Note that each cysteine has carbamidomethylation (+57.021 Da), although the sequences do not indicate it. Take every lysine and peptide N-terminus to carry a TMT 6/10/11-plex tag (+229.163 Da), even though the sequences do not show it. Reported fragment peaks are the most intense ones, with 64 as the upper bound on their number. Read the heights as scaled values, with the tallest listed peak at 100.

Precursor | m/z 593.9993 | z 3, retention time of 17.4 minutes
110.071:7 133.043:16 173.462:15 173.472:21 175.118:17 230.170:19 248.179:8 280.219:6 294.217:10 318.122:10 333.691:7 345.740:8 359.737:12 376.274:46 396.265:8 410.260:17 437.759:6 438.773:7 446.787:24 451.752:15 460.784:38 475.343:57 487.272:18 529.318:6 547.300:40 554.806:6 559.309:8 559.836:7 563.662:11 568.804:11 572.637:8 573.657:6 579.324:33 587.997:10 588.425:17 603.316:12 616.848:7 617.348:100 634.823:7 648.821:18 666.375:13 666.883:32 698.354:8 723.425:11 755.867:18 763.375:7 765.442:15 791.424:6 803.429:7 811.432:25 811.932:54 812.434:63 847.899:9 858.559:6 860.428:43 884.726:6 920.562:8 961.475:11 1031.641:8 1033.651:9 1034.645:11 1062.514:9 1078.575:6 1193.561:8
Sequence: KMTTPTDVLCR
Certainty: 99%
Modified residues: only the fixed ones; Chemical formula: C70[13C]8H136N18[15N]2O22S2; Theoretical neutral mass: 1778.9789 Da; Intensity explained: 39%; Bonds covered: 10 of 10; Protein match: non-specific serine/threonine protein kinase (CTHT_0007940, G0RZX2); Species: Chaetomium thermophilum; Order taken from the database: none
Marked peaks: 175.12 y1+, 547.30 y4+, 763.38 y6+, 860.43 y7+, 961.48 y8+, 1062.51 y9+, 1193.56 y10+, 294.22 b1++, 359.74 b2++, 410.26 b3++, 920.56 b4+, 460.78 b4++, 559.84 b6++, 617.35 b7++, 666.88 b8++, 723.43 b9++, 318.12 y2-NH3+, 588.00 prec-H2O+++, 133.04 imm C(cam), 230.17 tag ion
Probable co-eluting peptide: GIEHVHAYCVDNCLVK, charge 4, m/z 593.81; its peaks: 376.27 y1+, 475.34 y2+, 529.32 b3+, 588.43 y3+, 666.38 b4+, 765.44 b5+

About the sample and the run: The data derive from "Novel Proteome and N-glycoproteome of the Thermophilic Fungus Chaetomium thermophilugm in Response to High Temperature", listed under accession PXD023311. The sample was obtained from Thermochaetoides thermophila. Sample details: strain: CGMCC 3.17990; material: mycelium; medium: CCM medium; time: 3 days growth; temperature: 30, 50 and 55 °C mixed in one TMT set; fraction: 3. Protein cleavage by trypsin. Data were collected with HCD fragmentation on Q Exactive Plus.